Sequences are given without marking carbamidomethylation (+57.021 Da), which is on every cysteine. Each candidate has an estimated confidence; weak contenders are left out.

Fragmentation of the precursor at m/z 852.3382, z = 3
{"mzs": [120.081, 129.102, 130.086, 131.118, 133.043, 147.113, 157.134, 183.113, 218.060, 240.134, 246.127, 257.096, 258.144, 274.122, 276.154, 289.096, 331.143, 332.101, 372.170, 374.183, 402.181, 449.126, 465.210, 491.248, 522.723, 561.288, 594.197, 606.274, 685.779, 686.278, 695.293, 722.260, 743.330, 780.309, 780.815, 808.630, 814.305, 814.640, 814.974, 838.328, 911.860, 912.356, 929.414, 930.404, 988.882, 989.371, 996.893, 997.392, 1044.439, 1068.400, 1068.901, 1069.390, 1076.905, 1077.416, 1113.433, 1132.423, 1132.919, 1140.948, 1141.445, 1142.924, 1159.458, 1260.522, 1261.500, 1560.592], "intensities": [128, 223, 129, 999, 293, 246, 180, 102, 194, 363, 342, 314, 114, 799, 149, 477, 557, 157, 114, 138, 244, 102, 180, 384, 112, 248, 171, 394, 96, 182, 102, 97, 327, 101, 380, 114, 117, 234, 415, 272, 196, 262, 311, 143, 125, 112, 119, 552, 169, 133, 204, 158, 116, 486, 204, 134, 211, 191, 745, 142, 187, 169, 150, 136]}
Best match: LCGACGNFDGDQTN[+0.9840]DWHDSQEK
Match probability: 99%
Modifications: deamidation on N14
Error: +6.5 ppm
Backbone bonds with an ion: 17 of 21
Protein match: IgGFc-binding protein (FCGBP, Q9Y6R7)
Explained peaks: 147.113 y1 +K; 276.154 y2 +E; 491.248 y4 +SQ; 246.127 y4++; 606.274 y5 +D; 743.330 y6 +H; 372.170 y6++; 929.414 y7 +W; 465.210 y7++; 1044.439 y8 +D; 522.723 y8++; 1159.458 y9 +N[+0.9840]; 1260.522 y10 +T; 780.815 y13++ +GDQ; 838.328 y14++ +D; 911.860 y15++ +F; 997.392 y17++ +GN; 1077.416 y18++ +C; 1141.445 y20++ +GA; 814.640 y21+++ +C; 274.122 b2 +LC; 331.143 b3 +G; 402.181 b4 +A; 129.102 y1-H2O; 130.086 y1-NH3; 258.144 y2-H2O; 685.779 y11-H2O++; 686.278 y11-NH3++; 988.882 y17-NH3++; 1068.400 y18-H2O++; 1068.901 y18-NH3++; 1132.423 y20-H2O++; 1132.919 y20-NH3++; 374.183 a4; 218.060 internal CG; 289.096 internal CGA; 332.101 internal CGN; 449.126 internal CGAC; 120.081 Imm-F; 133.043 Imm-C(cam); 814.974 y21+++ M+1; 912.356 y15++ M+1

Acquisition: The sample originates from Homo sapiens. Experimental condition: material: colorectal tissue, microdissected cells (FFPE); clinical group: adenoma. Cleavage enzyme: trypsin. The fragments were produced by HCD.